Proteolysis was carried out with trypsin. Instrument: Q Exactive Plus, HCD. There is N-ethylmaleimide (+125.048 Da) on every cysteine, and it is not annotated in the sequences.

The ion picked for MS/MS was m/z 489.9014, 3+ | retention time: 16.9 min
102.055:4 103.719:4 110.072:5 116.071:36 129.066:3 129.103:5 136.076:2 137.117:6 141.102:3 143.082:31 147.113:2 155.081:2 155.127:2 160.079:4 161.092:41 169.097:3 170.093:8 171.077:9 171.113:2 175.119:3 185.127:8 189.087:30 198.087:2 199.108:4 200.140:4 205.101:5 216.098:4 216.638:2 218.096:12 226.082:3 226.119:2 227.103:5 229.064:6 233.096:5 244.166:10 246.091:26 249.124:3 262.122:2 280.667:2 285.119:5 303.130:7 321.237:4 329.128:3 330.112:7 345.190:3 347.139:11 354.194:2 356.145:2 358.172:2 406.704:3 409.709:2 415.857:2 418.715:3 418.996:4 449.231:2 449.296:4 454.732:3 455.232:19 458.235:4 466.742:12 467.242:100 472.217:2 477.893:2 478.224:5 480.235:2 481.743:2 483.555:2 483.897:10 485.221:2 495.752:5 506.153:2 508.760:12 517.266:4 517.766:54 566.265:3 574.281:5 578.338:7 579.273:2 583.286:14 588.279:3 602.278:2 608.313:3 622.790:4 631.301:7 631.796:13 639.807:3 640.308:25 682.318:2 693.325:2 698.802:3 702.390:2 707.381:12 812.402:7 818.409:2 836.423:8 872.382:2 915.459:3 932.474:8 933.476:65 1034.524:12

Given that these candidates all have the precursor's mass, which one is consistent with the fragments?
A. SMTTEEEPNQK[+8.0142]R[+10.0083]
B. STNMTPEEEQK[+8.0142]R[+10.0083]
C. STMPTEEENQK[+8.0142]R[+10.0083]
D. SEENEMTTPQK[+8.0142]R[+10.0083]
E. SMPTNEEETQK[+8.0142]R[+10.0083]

It is B, STNMTPEEEQK[+8.0142]R[+10.0083].

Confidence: 99%
Annotation: {"imm. E": 102.055, "a2": 161.092, "b2-H2O": 171.077, "int TP-CO": 171.113, "y1": 185.127, "b2": 189.087, "int TN-H2O": 198.087, "int TP": 199.108, "int MT-CO": 205.101, "int TN": 216.098, "y3-NH3(2+)": 216.638, "int NM-CO": 218.096, "int PE": 227.103, "int MT": 233.096, "int NM": 246.091, "y4-H2O(2+)": 280.667, "b3-H2O": 285.119, "b3": 303.130, "y2": 321.237, "int TNM-H2O": 329.128, "y5-H2O(2+)": 345.190, "int TNM": 347.139, "y5(2+)": 354.194, "int PEE": 356.145, "y6-H2O(2+)": 409.709, "y6(2+)": 418.715, "y3": 449.296, "y7-H2O(2+)": 458.235, "y7(2+)": 467.242, "parent-H2O(3+)": 483.897, "y8-H2O(2+)": 508.760, "y8(2+)": 517.766, "y9-H2O(2+)": 574.281, "y4": 578.338, "y9(2+)": 583.286, "y10-H2O(2+)": 631.301, "y10-NH3(2+)": 631.796, "y10(2+)": 640.308, "y11-NH3(2+)": 682.318, "y5": 707.381, "y6-H2O": 818.409, "y6": 836.423, "y7-H2O": 915.459, "y7": 933.476, "y8": 1034.524}